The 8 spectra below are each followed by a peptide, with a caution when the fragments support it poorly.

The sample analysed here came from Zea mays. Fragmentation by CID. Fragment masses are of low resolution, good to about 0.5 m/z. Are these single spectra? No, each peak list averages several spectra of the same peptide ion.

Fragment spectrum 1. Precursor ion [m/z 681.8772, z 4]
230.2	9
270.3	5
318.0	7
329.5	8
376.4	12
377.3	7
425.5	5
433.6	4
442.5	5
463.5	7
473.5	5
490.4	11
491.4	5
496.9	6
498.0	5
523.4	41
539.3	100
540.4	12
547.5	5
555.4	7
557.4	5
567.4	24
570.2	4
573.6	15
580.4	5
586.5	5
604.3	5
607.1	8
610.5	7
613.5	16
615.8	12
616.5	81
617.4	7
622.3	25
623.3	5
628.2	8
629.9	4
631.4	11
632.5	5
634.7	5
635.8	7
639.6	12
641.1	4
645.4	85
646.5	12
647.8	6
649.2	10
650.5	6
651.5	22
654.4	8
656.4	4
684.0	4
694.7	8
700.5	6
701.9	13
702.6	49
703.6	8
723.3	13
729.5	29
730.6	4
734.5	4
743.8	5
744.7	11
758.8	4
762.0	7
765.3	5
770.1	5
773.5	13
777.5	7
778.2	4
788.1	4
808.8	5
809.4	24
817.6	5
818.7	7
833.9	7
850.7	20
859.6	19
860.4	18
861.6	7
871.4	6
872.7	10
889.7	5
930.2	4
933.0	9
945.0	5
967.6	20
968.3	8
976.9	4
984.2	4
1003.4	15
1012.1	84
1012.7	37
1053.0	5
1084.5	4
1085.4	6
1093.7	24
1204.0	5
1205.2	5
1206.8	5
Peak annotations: 539.3 (y(5)); 702.6 (y(6)); 773.5 (y(7)); 490.4 (b(2)); 523.4 (b(5)^2); 645.4 (b(7)^2); 744.7 (b(9)^2); 809.4 (b(10)^2); 859.6 (b(11)^2); 933.0 (b(12)^2); 1012.1 (b(14)^2); 1093.7 (b(15)^2); 850.7 (b(11)-H2O^2); 967.6 (b(13)-H2O^2); 540.4 (y(5) iso1); 703.6 (y(6) iso1)
Best hit: (tmt)-M(ox)IPTK(tmt)PM(ox)VVETFSAYPPLGR - high, 99%
Order not shown by the fragments: M1-I2, P3-K5, P6-M7, P16-R20

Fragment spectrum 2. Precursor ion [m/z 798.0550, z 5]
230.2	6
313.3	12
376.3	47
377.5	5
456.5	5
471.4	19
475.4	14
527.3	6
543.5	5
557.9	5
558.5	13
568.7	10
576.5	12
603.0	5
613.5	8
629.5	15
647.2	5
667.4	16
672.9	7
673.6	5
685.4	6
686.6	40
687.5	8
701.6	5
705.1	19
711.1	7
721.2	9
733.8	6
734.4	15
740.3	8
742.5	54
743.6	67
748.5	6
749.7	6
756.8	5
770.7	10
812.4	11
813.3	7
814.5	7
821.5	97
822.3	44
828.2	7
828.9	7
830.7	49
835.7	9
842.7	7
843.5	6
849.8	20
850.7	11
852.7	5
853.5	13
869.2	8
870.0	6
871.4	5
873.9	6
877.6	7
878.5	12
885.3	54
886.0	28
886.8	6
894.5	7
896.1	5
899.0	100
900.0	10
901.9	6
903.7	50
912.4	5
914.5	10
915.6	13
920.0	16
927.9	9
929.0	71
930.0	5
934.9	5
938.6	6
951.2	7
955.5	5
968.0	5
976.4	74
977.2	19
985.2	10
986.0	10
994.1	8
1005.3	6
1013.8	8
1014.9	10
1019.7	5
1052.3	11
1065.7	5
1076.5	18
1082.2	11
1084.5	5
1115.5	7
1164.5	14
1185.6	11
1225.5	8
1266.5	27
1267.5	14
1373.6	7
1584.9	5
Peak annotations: 376.3 (y(1)); 475.4 (y(2)); 576.5 (y(3)); 830.7 (y(13)^2); 1065.7 (y(15)^2); 543.5 (b(3)); 742.5 (b(5)); 1225.5 (b(10)); 743.6 (b(12)^2); 1584.9 (b(13)); 885.3 (b(16)^2); 929.0 (b(17)^2); 558.5 (y(3)-H2O); 629.5 (y(4)-H2O); 920.0 (b(17)-H2O^2); 821.5 (b(6)-H2O or b(14)^2); 1164.5 (b(19)^2 or y(18)-H2O^2)
Best hit: (tmt)-ELAAQPDVDGFLVGGASLK(tmt)PEFIDIINAATVK(tmt) - fairly high, 90%
Order not shown by the fragments: E1-A3, A4-Q5, P6-G10, F11-L12, G14-A16, L18-K19, P20-A29

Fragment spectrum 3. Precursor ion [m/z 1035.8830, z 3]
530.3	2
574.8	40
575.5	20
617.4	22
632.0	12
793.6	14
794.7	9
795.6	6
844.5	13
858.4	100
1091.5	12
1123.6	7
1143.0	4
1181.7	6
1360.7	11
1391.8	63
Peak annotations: 575.5 (y(3)); 793.6 (y(5)); 1123.6 (y(8)); 530.3 (b(3)); 1091.5 (b(8)); 574.8 (b(9)^2); 1360.7 (b(11)); 858.4 (b(15)^2); 794.7 (y(5) iso1)
Best hit: (tmt)-DANFYGGHGIVGAQVPLGC(cam)GLAFAQK(tmt) - fairly high, 90%
Order not shown by the fragments: D1-N3, F4-H8, I10-V11, G12-V15, P16-G18, C19-L21, A22-F23, A24-K26

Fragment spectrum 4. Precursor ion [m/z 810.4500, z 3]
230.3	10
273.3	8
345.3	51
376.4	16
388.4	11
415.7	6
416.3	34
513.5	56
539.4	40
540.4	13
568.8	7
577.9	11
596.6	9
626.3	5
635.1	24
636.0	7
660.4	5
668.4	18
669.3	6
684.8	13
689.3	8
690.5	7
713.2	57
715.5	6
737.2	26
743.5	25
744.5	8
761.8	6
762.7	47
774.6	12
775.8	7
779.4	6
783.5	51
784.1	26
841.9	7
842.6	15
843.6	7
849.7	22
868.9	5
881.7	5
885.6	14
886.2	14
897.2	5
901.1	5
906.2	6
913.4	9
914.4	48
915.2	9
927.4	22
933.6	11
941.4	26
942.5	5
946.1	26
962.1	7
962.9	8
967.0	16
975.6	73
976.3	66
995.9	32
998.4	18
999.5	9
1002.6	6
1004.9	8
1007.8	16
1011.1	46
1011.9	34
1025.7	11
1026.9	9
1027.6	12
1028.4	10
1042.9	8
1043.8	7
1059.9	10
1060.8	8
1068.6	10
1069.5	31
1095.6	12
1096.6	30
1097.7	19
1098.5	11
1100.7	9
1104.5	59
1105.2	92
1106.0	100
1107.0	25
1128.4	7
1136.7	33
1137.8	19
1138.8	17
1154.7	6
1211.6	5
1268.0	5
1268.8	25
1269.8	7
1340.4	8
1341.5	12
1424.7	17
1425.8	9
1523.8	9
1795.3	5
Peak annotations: 376.4 (y(1)); 539.4 (y(2)); 668.4 (y(3)); 1025.7 (y(4)); 1154.7 (y(5)); 577.9 (y(5)^2); 1268.8 (y(6)); 635.1 (y(6)^2); 684.8 (y(7)^2); 713.2 (y(8)^2); 1523.8 (y(9)); 762.7 (y(9)^2); 885.6 (y(11)^2); 1007.8 (y(13)^2); 345.3 (b(1)); 416.3 (b(2)); 660.4 (b(4)); 881.7 (b(12)^2); 946.1 (b(13)^2); 1027.6 (b(14)^2); 1136.7 (y(5)-H2O); 779.4 (a(5)); 513.5 (b(3) or y(4)^2); 540.4 (y(2) iso1); 669.3 (y(3) iso1); 1137.8 (y(5)-H2O iso1); 1269.8 (y(6) iso1)
Best hit: (tmt)-DAPM(ox)FVVGVNEK(tmt)EYK(tmt) - high, 99%
Order not shown by the fragments: P3-M4, F5-V6

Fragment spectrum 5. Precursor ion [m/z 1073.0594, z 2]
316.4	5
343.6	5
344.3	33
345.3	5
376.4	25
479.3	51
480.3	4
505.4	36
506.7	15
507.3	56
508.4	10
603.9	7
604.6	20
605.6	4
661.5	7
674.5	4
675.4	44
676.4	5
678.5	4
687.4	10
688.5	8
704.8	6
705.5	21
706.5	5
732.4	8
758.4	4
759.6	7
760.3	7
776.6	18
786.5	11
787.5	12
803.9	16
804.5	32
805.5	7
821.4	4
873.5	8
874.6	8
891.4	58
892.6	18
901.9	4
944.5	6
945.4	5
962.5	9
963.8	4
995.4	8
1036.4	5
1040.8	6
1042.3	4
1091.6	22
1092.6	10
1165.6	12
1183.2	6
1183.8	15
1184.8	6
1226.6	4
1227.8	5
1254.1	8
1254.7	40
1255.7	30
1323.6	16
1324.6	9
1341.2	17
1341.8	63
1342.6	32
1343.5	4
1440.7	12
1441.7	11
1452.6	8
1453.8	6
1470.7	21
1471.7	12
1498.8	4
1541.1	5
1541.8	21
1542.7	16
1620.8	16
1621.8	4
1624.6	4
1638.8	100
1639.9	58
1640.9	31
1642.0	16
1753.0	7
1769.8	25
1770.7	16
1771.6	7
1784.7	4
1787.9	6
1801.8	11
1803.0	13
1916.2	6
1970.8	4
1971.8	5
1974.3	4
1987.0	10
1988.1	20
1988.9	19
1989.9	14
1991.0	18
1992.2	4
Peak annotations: 376.4 (y(1)); 505.4 (y(2)); 675.4 (y(4)); 1183.8 (y(8)); 1254.7 (y(9)); 1341.8 (y(10)); 1440.7 (y(11)); 1638.8 (y(13)); 1801.8 (y(14)); 344.3 (b(1)); 507.3 (b(2)); 705.5 (b(4)); 962.5 (b(7)); 1091.6 (b(8)); 1470.7 (b(11)); 1769.8 (b(14)); 1165.6 (y(8)-H2O); 687.4 (b(4)-H2O); 944.5 (b(7)-H2O); 1753.0 (b(14)-NH3); 316.4 (a(1)); 479.3 (a(2)); 776.6 (a(5)); 1226.6 (a(9)); 604.6 (y(3) or b(3)); 786.5 (b(5)-H2O or y(5)-H2O); 787.5 (b(5)-NH3 or y(5)-NH3); 804.5 (y(5) or b(5)); 891.4 (b(6) or y(6)); 1323.6 (b(10)-H2O or y(10)-H2O); 1541.8 (y(12) or b(12)); 508.4 (b(2) iso1); 676.4 (y(4) iso1); 706.5 (b(4) iso1); 1092.6 (b(8) iso1); 1184.8 (y(8) iso1); 1255.7 (y(9) iso1); 1441.7 (y(11) iso1); 1471.7 (b(11) iso1); 1639.9 (y(13) iso1); 1770.7 (b(14) iso1); 1803.0 (y(14) iso1)
Best hit: (tmt)-NYPTVSAEYSEAVEK(tmt) - high, 99%
Order not shown by the fragments: P3-T4, Y9-E11, A12-V13

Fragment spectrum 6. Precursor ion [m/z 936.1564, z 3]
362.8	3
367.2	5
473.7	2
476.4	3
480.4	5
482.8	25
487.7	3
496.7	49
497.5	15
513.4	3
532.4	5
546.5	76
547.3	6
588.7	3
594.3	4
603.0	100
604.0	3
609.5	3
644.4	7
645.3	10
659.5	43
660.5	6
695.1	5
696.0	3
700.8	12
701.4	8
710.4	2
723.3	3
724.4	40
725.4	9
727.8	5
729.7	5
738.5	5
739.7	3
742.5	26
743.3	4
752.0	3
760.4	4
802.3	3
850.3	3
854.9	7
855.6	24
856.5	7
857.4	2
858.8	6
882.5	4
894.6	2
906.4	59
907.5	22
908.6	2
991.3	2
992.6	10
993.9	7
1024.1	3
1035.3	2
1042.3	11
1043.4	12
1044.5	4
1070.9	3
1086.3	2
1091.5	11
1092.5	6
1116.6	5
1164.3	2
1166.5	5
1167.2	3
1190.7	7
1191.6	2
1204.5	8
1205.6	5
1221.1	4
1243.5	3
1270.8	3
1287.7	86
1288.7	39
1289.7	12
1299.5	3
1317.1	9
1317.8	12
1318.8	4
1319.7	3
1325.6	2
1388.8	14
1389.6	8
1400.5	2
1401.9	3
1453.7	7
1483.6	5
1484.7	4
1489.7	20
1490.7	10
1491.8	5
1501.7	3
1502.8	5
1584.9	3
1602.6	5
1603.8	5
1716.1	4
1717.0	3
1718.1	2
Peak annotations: 476.4 (y(4)); 738.5 (y(6)); 906.4 (y(8)); 1043.4 (y(9)); 1190.7 (y(10)); 1287.7 (y(11)); 644.4 (y(11)^2); 1388.8 (y(12)); 1489.7 (y(13)); 1716.1 (y(15)); 1042.3 (y(18)^2); 1164.3 (y(20)^2); 367.2 (b(1)); 480.4 (b(2)); 609.5 (b(3)); 724.4 (b(4)); 855.6 (b(5)); 992.6 (b(6)); 496.7 (b(6)^2); 1091.5 (b(7)); 546.5 (b(7)^2); 1204.5 (b(8)); 603.0 (b(8)^2); 1317.8 (b(9)); 659.5 (b(9)^2); 760.4 (b(11)^2); 882.5 (b(13)^2); 1035.3 (b(16)^2); 1116.6 (b(17)^2); 1317.1 (b(21)^2); 725.4 (b(4) iso1); 856.5 (b(5) iso1); 907.5 (y(8) iso1); 1044.5 (y(9) iso1); 1092.5 (b(7) iso1); 1191.6 (y(10) iso1); 1205.6 (b(8) iso1); 1288.7 (y(11) iso1); 1318.8 (b(9) iso1); 1389.6 (y(12) iso1); 1490.7 (y(13) iso1); 1717.0 (y(15) iso1)
Best hit: (tmt)-HIEDMHVLITTPFHPAYVTAER - high, 99%
Order not shown by the fragments: P15-A16, T19-E21

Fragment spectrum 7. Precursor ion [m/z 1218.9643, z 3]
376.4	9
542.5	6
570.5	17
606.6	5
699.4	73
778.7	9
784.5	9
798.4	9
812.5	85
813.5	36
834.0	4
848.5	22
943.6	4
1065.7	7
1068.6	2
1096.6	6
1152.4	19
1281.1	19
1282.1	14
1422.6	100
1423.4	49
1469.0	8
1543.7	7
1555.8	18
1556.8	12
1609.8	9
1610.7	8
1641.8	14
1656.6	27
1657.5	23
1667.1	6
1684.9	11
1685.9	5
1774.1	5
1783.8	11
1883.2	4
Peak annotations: 376.4 (y(1)); 848.5 (y(3)); 606.6 (y(6)^2); 1469.0 (y(9)); 1555.8 (y(10)); 778.7 (y(10)^2); 1684.9 (y(11)); 1783.8 (y(12)); 1883.2 (y(13)); 1281.1 (y(20)^2); 1422.6 (y(22)^2); 1543.7 (y(24)^2); 1656.6 (y(26)^2); 570.5 (b(3)); 699.4 (b(4)); 812.5 (b(5)); 1609.8 (b(13)); 1667.1 (y(11)-H2O); 834.0 (y(11)-H2O^2); 542.5 (a(3)); 784.5 (a(5)); 1152.4 (y(17)^2 or b(8)); 813.5 (b(5) iso1); 1556.8 (y(10) iso1); 1610.7 (b(13) iso1); 1685.9 (y(11) iso1)
Best hit: (tmt)-NPEEIPWGEAGAEYVVESTGVFTDK(tmt)DK(tmt) - high, 99%
Order not shown by the fragments: P2-E3, P6-W7, G8-E13, T19-V21, F22-D24, K25-D26

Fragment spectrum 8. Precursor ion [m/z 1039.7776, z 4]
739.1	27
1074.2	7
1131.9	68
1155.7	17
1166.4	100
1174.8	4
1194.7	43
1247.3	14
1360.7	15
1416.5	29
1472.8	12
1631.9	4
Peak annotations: 1194.7 (y(9)); 739.1 (b(12)^2); 1074.2 (b(18)^2); 1131.9 (b(19)^2); 1416.5 (b(24)^2); 1472.8 (b(25)-H2O^2)
Best hit: (tmt)-RPEEIGAGDQGHMFGYATDETPELMPLSHVLATK(tmt) - low, 60%; alternatively none of these - low, 40%